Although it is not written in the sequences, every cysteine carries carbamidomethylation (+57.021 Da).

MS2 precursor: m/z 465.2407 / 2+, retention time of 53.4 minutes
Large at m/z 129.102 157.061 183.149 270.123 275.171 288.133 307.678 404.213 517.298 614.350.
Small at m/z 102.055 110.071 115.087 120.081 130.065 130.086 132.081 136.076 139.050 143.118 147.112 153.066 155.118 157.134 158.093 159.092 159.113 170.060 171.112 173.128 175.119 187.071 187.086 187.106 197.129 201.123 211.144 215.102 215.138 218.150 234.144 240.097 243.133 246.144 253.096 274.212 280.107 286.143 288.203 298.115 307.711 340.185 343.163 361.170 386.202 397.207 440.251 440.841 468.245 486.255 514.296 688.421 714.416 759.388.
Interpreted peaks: [(147.112, "y1"), (218.150, "y2"), (275.171, "y3"), (404.213, "y4"), (517.298, "y5"), (614.350, "y6"), (307.678, "y6^2"), (129.102, "y1-H2O"), (130.086, "y1-NH3"), (201.123, "y2-NH3"), (386.202, "y4-H2O"), (298.115, "b2-H2O"), (102.055, "a1"), (288.133, "a2"), (340.185, "int. PLE"), (397.207, "int. PLEG"), (468.245, "int. PLEGA"), (159.092, "imm W")]
Suggested sequence: EWPLEGAK 0.99
Error: +1.5 ppm; Intensity explained: 47%; Bonds covered: 6 of 7; Protein: Arf-GAP with Rho-GAP domain, ANK repeat and PH domain-containing protein 3 (ARAP3, Q8WWN8); Protein positions: 1270-1277; Precursor neutral mass: 928.467 Da; Order not shown by the fragments: E1-W2

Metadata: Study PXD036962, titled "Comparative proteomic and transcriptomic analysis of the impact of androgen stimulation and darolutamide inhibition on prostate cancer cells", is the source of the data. Species of origin: Homo sapiens. Recorded for this sample: strain: VCaP; material: prostate cancer cell line. Digested with trypsin. Fragmentation was carried out by HCD, with Q Exactive Plus as the instrument.